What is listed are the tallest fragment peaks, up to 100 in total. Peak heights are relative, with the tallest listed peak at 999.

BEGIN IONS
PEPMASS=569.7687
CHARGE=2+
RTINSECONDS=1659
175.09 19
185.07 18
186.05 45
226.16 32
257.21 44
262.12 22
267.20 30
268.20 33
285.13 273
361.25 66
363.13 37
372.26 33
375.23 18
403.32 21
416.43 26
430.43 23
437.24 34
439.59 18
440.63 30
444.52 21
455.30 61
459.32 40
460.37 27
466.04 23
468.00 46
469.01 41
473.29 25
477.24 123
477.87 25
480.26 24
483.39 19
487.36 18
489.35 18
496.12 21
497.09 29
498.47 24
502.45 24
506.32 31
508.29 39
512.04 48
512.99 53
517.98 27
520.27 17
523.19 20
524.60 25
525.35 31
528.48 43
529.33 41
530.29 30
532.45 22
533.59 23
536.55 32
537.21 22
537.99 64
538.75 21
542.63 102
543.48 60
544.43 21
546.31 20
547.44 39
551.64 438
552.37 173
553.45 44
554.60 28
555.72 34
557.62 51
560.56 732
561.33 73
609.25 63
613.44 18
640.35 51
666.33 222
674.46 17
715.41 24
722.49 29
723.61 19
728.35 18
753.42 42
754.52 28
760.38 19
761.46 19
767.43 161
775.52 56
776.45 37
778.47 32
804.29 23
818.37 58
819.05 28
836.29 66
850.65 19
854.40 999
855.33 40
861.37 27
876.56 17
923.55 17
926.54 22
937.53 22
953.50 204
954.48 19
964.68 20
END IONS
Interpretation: NAVSTGTM(+15.99)WR - 99%
Modifications: oxidation on M8; Formula: C47H75N15O16S; Intensity explained: 52%; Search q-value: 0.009; Measured neutral mass: 1137.523 Da
Ion assignments: y1 (175.09), y2 (361.25), y3 (508.29), y4 (609.25), y5 (666.33), y6 (767.43), y7 (854.40), y8 (953.50), y8 2+ (477.24), b2 (186.05), b3 (285.13), b4 (372.26), b5 (473.29), b3-H2O (267.20), b3-NH3 (268.20), b5-H2O (455.30), a3 (257.21), p-H2O 2+ (560.56), y7 M+1 (855.33), y8 M+1 (954.48)

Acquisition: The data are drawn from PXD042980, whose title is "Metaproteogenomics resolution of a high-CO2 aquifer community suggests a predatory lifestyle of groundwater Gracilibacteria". Filter protein extraction (SDS, sonication, TCA precipitation), SDS-PAGE with ten gel slices per lane, in-gel trypsin digestion; C18 nanoLC (82 min gradient) on LTQ Orbitrap Elite, CID top 20 DDA. Sample conditions: organism: groundwater microbial community; material: filtered groundwater biomass; setting: high-CO2 cold-water geyser groundwater; extract: SDS protein extract, in-gel tryptic digest. For digestion, trypsin was used. Mass spectrometer LTQ Orbitrap Elite, fragmentation CID. Low-resolution MS/MS; allow 0.5 m/z on fragment masses.